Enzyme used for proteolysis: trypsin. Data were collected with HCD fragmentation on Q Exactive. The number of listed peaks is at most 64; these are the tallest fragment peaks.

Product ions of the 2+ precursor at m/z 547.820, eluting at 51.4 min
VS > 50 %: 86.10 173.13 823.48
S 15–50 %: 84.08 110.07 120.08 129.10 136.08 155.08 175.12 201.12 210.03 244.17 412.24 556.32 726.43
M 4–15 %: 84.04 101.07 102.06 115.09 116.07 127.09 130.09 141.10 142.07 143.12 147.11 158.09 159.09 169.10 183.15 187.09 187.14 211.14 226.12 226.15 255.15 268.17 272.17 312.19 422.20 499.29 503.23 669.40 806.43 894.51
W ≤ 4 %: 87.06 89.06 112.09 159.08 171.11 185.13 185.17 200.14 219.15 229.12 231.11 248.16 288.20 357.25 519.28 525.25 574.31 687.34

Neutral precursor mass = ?
The m/z less the proton mass (1.00728), all multiplied by 2, is 1093.625 Da.

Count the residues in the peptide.
11 residues in total.

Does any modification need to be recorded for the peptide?
No, none.

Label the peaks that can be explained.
[(175.12, "y1"), (272.17, "y2"), (499.29, "y4"), (556.32, "y5"), (669.40, "y6"), (726.43, "y7"), (412.24, "y8++"), (894.51, "y9"), (201.12, "b2"), (823.48, "b9"), (158.09, "y1-NH3"), (255.15, "y2-NH3"), (806.43, "b9-NH3"), (173.13, "a2"), (244.17, "a3"), (127.09, "int. PG-CO"), (141.10, "int. AP-CO"), (143.12, "int. GL-CO"), (155.08, "int. PG"), (169.10, "int. AP"), (171.11, "int. GL"), (183.15, "int. IP-CO"), (185.13, "int. LA"), (211.14, "int. IP"), (226.12, "int. APG"), (268.17, "int. PGL"), (86.10, "Imm-L/I"), (87.06, "Imm-N"), (112.09, "Imm-R-NH3")]

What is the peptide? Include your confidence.
SLAPGLGNIPR, near certain

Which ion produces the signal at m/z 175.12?
That peak, m/z 175.12, is y1: the last residue (R), charge 1+.